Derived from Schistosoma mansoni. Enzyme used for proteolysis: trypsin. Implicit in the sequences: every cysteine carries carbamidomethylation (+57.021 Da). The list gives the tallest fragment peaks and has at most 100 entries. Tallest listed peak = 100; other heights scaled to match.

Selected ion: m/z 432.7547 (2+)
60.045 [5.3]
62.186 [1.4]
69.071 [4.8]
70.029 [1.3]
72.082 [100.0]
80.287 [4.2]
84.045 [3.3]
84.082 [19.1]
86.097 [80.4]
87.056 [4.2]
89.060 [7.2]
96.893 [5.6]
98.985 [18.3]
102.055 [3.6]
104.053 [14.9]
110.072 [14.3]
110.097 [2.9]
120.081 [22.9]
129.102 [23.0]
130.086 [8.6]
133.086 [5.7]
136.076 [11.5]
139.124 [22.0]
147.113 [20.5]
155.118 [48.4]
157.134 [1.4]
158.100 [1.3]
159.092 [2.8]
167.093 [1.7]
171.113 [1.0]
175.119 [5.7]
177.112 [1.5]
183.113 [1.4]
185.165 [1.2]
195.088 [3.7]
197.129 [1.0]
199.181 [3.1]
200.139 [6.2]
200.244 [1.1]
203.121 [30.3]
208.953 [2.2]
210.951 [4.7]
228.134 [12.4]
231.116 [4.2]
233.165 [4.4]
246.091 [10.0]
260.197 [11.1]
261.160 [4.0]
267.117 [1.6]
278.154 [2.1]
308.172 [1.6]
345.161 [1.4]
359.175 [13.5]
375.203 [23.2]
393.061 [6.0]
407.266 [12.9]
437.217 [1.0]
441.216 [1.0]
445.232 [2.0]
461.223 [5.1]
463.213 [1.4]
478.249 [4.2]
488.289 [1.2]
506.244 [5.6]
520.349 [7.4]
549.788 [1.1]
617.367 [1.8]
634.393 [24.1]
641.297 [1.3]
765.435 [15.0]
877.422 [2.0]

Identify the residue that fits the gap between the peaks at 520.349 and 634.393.
The difference is 114.044, which corresponds to asparagine (N), residue mass 114.043.

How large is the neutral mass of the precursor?
Result 863.495 Da; calc: (m/z − 1.00728) × 2.

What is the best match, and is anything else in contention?
VMNLFIK (prob. 0.99)

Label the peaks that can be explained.
72.082,imm. V
84.082,imm. K-NH3
86.097,imm. L/I
87.056,imm. N
104.053,imm. M
120.081,imm. F
129.102,y1-H2O
130.086,y1-NH3
147.113,y1
200.139,internal-NL-CO
203.121,a2
228.134,internal-NL
231.116,b2
233.165,internal-LF-CO
246.091,internal-MN
260.197,y2
261.160,internal-LF
345.161,b3
359.175,internal-MNL
375.203,internal-NLF
407.266,y3
441.216,b4-NH3
488.289,internal-NLFI
506.244,internal-MNLF
520.349,y4
617.367,y5-NH3
634.393,y5
765.435,y6

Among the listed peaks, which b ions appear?
b2 and b3.

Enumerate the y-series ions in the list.
y1, y2, y3, y4, y5 and y6.

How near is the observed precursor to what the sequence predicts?
A theoretical m/z of 432.7542 puts the error at +1.1 ppm.

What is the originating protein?
Ryanodine receptor related (A0A3Q0KS03), residues 4258 to 4264 (not unique: other genes encoding it, 1).